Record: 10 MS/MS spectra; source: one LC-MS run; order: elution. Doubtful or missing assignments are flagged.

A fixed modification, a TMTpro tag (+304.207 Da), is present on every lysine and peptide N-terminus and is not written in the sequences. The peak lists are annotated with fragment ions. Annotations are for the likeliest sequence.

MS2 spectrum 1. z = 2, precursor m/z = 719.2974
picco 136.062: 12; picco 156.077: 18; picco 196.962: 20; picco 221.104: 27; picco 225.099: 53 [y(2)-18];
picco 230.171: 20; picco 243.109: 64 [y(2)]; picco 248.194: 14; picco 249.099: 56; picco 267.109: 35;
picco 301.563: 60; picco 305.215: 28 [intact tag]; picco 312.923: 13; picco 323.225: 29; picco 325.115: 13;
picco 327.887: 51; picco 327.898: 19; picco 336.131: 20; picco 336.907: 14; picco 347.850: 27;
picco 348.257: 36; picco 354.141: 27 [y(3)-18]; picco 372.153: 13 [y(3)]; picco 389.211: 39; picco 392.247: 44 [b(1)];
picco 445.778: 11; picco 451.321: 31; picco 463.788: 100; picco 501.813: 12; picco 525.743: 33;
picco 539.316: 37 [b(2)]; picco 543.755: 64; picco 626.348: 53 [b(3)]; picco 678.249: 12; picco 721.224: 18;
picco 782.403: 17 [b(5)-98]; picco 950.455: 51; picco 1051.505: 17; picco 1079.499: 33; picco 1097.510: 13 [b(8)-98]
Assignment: SFSSS[Phospho]ADEHS (toss-up, 55%); SFSS[Phospho]SADEHS (toss-up, 40%)
Same sequence; the site is what is uncertain.
Source protein: Small glutamine-rich tetratricopeptide repeat-containing protein beta (Sgtb, Q8VD33)

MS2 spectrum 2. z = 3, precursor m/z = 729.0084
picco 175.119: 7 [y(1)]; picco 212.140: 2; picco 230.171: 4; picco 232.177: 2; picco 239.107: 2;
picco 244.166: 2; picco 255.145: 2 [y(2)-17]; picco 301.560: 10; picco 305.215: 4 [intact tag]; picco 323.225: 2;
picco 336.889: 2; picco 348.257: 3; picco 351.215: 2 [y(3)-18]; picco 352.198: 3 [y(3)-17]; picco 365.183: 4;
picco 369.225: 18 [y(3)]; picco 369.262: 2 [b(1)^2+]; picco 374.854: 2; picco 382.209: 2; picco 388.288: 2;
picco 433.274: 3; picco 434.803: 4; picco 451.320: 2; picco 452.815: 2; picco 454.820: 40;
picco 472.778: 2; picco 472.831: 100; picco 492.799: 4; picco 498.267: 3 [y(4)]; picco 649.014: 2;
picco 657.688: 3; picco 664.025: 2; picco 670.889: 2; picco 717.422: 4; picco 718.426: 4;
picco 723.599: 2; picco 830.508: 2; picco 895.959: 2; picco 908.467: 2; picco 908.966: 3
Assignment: KTS[Phospho]QS[Phospho]EEEEPPR (toss-up, 50%); KT[Phospho]SQS[Phospho]EEEEPPR (long shot, 25%); KT[Phospho]S[Phospho]QSEEEEPPR (long shot, 15%)
Same sequence; the site is what is uncertain.
Source protein: [F-actin]-monooxygenase MICAL3 (Mical3, Q8CJ19)

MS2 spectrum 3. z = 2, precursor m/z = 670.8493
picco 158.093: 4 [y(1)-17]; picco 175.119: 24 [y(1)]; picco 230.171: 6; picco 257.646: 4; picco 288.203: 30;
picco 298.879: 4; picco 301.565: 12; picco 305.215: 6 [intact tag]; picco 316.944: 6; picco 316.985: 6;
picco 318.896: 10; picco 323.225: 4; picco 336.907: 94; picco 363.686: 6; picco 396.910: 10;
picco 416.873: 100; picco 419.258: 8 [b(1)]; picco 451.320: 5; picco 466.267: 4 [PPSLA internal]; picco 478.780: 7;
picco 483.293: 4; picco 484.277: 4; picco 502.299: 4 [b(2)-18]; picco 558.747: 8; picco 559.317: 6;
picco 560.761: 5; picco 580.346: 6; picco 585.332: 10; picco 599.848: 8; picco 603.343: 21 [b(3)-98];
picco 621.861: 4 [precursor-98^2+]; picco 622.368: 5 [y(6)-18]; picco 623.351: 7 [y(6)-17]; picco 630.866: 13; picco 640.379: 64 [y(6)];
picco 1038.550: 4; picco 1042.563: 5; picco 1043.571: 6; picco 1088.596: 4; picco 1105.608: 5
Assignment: NTT[Phospho]PPSLAR (likely, 70%); NT[Phospho]TPPSLAR (long shot, 20%)
Same sequence; the site is what is uncertain.
Source protein: Zinc finger C2HC domain-containing protein 1A (Zc2hc1a, Q8BJH1)

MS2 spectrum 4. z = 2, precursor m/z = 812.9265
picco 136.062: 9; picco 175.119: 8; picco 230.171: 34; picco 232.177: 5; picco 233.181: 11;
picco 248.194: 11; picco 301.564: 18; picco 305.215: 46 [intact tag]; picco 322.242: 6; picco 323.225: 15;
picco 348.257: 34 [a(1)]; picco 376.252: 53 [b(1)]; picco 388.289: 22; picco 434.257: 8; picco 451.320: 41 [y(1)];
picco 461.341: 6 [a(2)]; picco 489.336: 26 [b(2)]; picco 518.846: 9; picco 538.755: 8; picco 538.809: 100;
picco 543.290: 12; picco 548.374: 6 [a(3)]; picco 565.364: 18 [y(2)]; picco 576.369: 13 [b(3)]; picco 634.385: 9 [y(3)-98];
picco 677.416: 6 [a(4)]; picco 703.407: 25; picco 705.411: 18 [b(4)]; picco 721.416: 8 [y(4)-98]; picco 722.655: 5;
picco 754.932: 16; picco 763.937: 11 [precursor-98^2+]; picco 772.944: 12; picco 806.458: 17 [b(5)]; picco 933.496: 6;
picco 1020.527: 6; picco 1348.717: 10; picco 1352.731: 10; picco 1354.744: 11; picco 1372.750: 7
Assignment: ALSETSS[Phospho]NK (very likely, 85%); ALSETS[Phospho]SNK (long shot, 15%)
Same sequence; the site is what is uncertain.
Mass error: +1.1 ppm
Source protein: Potassium voltage-gated channel subfamily B member 2 (Kcnb2, A6H8H5)

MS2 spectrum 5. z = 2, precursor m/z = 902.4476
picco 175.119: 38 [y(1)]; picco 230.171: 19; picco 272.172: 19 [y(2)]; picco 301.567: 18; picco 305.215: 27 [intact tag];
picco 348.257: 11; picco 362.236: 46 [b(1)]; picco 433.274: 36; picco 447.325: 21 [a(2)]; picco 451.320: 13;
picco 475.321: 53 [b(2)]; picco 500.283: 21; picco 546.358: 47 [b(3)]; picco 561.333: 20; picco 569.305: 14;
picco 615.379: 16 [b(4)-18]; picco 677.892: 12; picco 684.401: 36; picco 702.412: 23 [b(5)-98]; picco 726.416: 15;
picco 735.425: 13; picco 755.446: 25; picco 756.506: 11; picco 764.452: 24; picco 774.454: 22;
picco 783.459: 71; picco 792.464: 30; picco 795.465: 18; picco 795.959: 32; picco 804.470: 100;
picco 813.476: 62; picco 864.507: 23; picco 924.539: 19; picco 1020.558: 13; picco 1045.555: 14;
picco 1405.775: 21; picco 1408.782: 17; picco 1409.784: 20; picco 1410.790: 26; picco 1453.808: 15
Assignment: GLASS[Phospho]PT[Phospho]GGALRPR (long shot, 35%); GLAS[Phospho]S[Phospho]PTGGALRPR (long shot, 35%); GLAS[Phospho]SPT[Phospho]GGALRPR (long shot, 15%)
Same sequence; the site is what is uncertain.
Source protein: Proline-rich transmembrane protein 3 (Prrt3, Q6PE13)

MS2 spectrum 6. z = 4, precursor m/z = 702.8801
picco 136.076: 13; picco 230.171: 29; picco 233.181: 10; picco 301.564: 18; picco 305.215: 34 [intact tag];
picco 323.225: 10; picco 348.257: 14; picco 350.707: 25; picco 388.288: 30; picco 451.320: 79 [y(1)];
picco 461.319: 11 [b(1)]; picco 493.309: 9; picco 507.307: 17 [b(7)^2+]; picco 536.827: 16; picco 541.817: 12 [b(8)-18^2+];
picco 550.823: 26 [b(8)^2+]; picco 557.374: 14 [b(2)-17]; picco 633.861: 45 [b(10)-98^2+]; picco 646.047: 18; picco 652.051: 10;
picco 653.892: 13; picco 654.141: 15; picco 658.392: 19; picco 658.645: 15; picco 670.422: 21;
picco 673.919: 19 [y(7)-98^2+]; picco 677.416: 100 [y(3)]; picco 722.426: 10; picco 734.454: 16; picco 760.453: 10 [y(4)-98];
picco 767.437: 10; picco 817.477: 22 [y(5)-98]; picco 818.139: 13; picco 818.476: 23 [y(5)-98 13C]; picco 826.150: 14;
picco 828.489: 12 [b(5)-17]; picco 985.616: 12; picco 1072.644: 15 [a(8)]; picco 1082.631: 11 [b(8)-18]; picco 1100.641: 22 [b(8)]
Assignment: RLPSSPASPS[Phospho]PKGT[Phospho]PEK (near certain, 98%)
Mass error: +3.8 ppm
Source protein: Band 4.1-like protein 1 (Epb41l1, Q9Z2H5)

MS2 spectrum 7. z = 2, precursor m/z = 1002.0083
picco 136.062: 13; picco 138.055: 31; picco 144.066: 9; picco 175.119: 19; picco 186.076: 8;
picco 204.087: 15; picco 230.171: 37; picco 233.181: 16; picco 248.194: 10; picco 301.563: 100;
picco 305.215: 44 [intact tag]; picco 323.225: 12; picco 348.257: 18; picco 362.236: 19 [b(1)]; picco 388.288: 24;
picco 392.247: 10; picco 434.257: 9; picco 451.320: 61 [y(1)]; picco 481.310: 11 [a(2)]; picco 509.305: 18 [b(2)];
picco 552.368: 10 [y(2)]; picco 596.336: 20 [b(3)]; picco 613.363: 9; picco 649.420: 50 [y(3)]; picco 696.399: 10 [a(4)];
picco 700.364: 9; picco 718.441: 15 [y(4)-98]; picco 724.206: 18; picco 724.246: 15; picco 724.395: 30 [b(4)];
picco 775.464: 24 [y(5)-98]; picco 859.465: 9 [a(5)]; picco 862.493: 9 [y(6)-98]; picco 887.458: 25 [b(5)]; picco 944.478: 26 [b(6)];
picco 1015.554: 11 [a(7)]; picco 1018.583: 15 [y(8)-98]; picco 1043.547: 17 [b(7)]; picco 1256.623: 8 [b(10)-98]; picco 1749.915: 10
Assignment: GFSQYGVSGS[Phospho]PTK (near certain, 98%)
Mass error: -1.9 ppm
Source protein: GATOR2 complex protein MIOS (Mios, Q8VE19)

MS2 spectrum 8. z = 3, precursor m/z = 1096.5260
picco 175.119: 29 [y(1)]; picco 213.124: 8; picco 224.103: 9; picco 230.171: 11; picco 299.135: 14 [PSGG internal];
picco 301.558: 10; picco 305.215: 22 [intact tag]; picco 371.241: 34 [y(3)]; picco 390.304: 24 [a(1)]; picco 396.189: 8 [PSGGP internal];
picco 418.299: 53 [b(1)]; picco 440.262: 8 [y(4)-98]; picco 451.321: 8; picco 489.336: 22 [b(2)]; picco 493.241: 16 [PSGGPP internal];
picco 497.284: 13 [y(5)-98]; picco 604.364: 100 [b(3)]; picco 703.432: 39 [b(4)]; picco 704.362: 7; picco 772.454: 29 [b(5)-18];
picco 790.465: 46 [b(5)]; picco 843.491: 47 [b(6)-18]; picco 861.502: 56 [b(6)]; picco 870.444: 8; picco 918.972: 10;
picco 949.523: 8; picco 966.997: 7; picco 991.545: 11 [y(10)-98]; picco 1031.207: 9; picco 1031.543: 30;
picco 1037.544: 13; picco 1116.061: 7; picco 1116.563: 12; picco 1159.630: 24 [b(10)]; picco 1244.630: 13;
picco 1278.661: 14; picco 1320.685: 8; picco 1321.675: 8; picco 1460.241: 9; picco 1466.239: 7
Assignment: LADVSAPSGGPPPPHS[Phospho]PYSGPPSRGS[Phospho]PVR (toss-up, 60%); LADVSAPSGGPPPPHSPYS[Phospho]GPPSRGS[Phospho]PVR (long shot, 20%)
Same sequence; the site is what is uncertain.

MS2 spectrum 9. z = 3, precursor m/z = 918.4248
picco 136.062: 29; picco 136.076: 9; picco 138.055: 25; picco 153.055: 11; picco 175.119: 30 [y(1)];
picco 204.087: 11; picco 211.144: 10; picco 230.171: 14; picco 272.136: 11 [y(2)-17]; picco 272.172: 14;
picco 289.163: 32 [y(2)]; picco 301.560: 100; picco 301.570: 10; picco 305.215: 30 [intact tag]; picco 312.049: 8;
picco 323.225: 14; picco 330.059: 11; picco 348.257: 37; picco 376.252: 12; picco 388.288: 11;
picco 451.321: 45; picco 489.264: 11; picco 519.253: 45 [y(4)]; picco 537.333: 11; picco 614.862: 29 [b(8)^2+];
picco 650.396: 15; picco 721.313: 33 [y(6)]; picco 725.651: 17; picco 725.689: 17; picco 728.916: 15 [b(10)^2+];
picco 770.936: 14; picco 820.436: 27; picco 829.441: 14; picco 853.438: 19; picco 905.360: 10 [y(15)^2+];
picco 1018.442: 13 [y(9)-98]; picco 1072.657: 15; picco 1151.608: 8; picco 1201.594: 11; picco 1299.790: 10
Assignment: WRPSIGVQVET[Phospho]IS[Phospho]DSDTENR (likely, 80%); WRPS[Phospho]IGVQVETIS[Phospho]DSDTENR (long shot, 10%)
Same sequence; the site is what is uncertain.
Source protein: Disks large-associated protein 3 (Dlgap3, Q6PFD5)

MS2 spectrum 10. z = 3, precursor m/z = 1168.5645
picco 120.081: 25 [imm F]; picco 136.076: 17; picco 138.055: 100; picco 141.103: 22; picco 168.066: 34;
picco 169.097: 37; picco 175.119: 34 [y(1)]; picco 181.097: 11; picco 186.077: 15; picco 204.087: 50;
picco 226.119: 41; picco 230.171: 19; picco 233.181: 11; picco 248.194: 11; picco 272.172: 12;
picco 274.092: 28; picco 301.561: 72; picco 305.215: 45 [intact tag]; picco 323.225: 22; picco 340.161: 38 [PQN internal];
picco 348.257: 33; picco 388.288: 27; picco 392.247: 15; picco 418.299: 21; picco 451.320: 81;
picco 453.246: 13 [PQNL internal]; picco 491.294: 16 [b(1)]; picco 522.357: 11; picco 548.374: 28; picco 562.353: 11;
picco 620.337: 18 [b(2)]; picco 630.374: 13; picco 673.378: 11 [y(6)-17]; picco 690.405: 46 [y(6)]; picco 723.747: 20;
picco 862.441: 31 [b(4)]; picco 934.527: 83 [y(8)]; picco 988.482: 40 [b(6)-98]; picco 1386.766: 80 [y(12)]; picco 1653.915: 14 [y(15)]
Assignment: WENQGS[Phospho]PQTSLS[Phospho]APAVPQNLPFPPALHR (long shot, 35%); WENQGS[Phospho]PQTS[Phospho]LSAPAVPQNLPFPPALHR (long shot, 30%); WENQGS[Phospho]PQT[Phospho]SLSAPAVPQNLPFPPALHR (long shot, 20%)
Same sequence; the site is what is uncertain.

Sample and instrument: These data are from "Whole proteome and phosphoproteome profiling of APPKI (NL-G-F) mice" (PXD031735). The analysed material came from Mus musculus. Recorded for this sample: material: brain. Digestion enzyme: trypsin. Instrument: Q Exactive HF; fragmentation: HCD.